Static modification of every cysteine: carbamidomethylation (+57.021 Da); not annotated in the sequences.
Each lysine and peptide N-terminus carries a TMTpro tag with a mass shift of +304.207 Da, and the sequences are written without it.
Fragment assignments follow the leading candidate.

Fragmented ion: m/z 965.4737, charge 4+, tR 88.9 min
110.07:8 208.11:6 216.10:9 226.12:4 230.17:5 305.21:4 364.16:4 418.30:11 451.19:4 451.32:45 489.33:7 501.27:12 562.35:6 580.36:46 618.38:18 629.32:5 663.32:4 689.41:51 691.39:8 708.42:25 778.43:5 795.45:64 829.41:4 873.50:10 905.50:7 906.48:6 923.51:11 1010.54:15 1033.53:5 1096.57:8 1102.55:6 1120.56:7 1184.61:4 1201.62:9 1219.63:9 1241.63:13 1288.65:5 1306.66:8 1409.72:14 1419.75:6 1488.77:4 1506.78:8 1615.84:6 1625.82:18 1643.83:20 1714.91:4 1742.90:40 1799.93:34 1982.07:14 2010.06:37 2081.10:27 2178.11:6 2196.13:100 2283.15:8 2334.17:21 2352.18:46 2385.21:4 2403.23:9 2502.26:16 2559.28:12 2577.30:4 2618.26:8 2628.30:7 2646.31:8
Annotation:
* 451.32 = y1
* 580.36 = y2
* 708.42 = y3
* 795.45 = y4
* 923.51 = y5
* 1010.54 = y6
* 1184.61 = y8
* 1241.63 = y9
* 1409.72 = y11
* 418.30 = b1
* 489.33 = b2
* 618.38 = b3
* 689.41 = b4
* 873.50 = b6
* 1033.53 = b7
* 1120.56 = b8
* 1219.63 = b9
* 1306.66 = b10
* 1419.75 = b11
* 1506.78 = b12
* 1643.83 = b13
* 1742.90 = b14
* 1799.93 = b15
* 2010.06 = b17
* 2081.10 = b18
* 2196.13 = b19
* 2283.15 = b20
* 2618.26 = b23
* 562.35 = y2-18
* 691.39 = y3-17
* 778.43 = y4-17
* 905.50 = y5-18
* 906.48 = y5-17
* 1102.55 = b8-18
* 1201.62 = b9-18
* 1288.65 = b10-18
* 1488.77 = b12-18
* 1625.82 = b13-18
* 2178.11 = b19-18
* 2352.18 = b21-98
* 2577.30 = b24-98
* 1615.84 = a13
* 1714.91 = a14
* 1982.07 = a17
* 216.10 = internal SQ
* 226.12 = internal PAG
* 110.07 = immonium H
* 305.21 = cleaved tag
Assignment: LAEAPSCSVSISHVGPIADSS(ph)PAGSSSQSQEK [fairly high]; alternatively LAEAPSCSVSISHVGPIADS(ph)SPAGSSSQSQEK [very low]
The doubt is over which residue is modified.
Modifications: phosphorylation on S21; Chemical formula: C146[13C]14H263N40[15N]4O61PS; Monoisotopic mass: 3857.8640 Da; Precursor mass error: +0.4 ppm; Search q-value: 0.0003; Taxon: Rattus norvegicus; Precursor neutral mass: 3857.866 Da; Order not fixed by the main ion series: P5-S6, P16-I17, P22-A23

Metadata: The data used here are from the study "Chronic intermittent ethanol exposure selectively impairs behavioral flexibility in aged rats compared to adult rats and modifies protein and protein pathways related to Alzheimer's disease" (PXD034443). Material from Rattus norvegicus was analysed. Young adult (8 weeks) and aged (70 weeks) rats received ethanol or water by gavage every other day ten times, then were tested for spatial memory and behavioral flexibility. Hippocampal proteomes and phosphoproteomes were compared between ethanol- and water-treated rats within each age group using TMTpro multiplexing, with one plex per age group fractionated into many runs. Recorded for this sample: material: hippocampus; time: young adult (8 weeks old at start); extract: phosphopeptide enrichment; tmt mix: ethanol gavage and water gavage rats; fraction: 3. Peptides were generated by digestion with trypsin. Instrument for these spectra: Q Exactive HF.